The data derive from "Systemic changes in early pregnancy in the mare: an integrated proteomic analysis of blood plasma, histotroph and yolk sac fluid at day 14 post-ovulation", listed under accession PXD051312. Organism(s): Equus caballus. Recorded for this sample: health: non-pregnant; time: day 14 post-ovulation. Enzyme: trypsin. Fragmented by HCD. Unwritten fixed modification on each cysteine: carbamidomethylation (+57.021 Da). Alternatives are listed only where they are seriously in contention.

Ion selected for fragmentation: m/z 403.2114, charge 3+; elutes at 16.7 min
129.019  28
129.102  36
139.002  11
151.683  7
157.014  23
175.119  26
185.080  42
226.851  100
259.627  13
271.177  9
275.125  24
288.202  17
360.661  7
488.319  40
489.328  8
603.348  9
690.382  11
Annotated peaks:
175.119	y1
288.202	y2
488.319	y4
603.348	y5
690.382	y6
275.125	b2
259.627	b4^2
360.661	b6^2
271.177	y2-17
Sequences that fit:
* HHKDSN(+0.98)SLIR, almost certain
Modifications: deamidation on N6; Elemental formula: C50H82N18O17; Theoretical neutral mass: 1206.6105 Da; Mass error: +1.5 ppm; Share of listed intensity explained: 38%; Bonds covered: 6 of 9; Stretches of unproven order: K3-D4, S7-L8